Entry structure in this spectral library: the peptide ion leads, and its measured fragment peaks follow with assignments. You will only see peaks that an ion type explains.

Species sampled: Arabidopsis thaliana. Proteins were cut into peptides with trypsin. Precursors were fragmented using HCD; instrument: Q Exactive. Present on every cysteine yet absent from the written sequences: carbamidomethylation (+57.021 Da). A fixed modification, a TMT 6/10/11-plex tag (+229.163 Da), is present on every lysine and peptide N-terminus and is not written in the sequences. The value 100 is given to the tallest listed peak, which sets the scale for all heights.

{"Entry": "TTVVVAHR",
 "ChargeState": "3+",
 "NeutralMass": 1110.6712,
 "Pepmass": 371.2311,
 "peak_list": [[110.071, 10, "imm(H)"], [156.593, 4, "y2++"], [157.107, 2, "y1-H2O"], [158.092, 7, "y1-NH3"], [171.149, 5, "int VV-CO"], [175.119, 47, "y1"], [181.108, 4, "int AH-CO"], [192.111, 4, "y3++"], [199.145, 2, "int VV"], [209.103, 16, "int AH"], [230.170, 12, "tag ion"], [241.645, 2, "y4++"], [294.167, 2, "y2-H2O"], [295.151, 15, "y2-NH3"], [303.222, 6, "a1"], [308.171, 6, "int VAH"], [312.177, 16, "y2"], [331.217, 26, "b1"], [366.188, 11, "y3-NH3"], [383.215, 47, "y3"], [404.270, 16, "a2"], [414.254, 21, "b2-H2O"], [432.265, 100, "b2"], [465.256, 6, "y4-NH3"], [482.283, 52, "y4"], [503.339, 34, "a3"], [513.323, 12, "b3-H2O"], [531.334, 69, "b3"], [564.323, 2, "y5-NH3"], [581.352, 18, "y5"], [602.408, 4, "a4"], [630.402, 19, "b4"]]}
How sure: very strong